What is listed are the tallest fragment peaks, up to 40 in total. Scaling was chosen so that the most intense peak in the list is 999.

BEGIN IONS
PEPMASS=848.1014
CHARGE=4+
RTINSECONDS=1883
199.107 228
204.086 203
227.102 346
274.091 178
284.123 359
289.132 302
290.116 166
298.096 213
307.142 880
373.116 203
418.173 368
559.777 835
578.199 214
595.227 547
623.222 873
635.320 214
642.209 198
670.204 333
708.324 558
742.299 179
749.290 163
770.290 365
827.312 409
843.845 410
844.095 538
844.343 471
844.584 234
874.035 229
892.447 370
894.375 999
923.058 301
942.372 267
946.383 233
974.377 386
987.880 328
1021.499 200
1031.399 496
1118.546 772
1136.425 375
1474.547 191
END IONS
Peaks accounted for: 307.142 = y(2) +C(+57.02)K, 635.320 = y(5) +SLQ, 892.447 = y(8) +GSL, 1021.499 = y(9) +E, 1118.546 = y(10) +P, 559.777 = y(10) 2+, 708.324 = y(12) 2+ +C(+57.02)H, 894.375 = y(15) 2+ +PC(+57.02)D, 874.035 = y(23) 3+, 923.058 = y(24) 3+ +F, 623.222 = b(5), 770.290 = b(6) +F, 827.312 = b(7) +G, 974.377 = b(8) +F, 1031.399 = b(9) +G, 1474.547 = b(13), 987.880 = b(17) 2+, 1136.425 = b(19) 2+ +C(+57.02)H, 289.132 = y(2)-H2O, 290.116 = y(2)-NH3, 418.173 = y(3)-NH3, 595.227 = a(5), 742.299 = a(6), 946.383 = a(8), 843.845 = prec-NH3 4+, 199.107 = int PE-CO, 227.102 = int PE, 284.123 = int GPE, 298.096 = int C(+57.02)H, 373.116 = int PC(+57.02)D, 670.204 = int PC(+57.02)DC(+57.02)H, 844.095 = prec-NH3 4+ isotope, 844.343 = prec-NH3 4+ 2nd isotope
Sequence: C(+39.99)EVNHFGFGPEGC(+57.02)KPC(+57.02)DC(+57.02)HPEGSLSLQC(+57.02)K (very low, 35%); alternatively none of these (moderate, 65%)

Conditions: Digested with trypsin. Precursor fragmentation: HCD.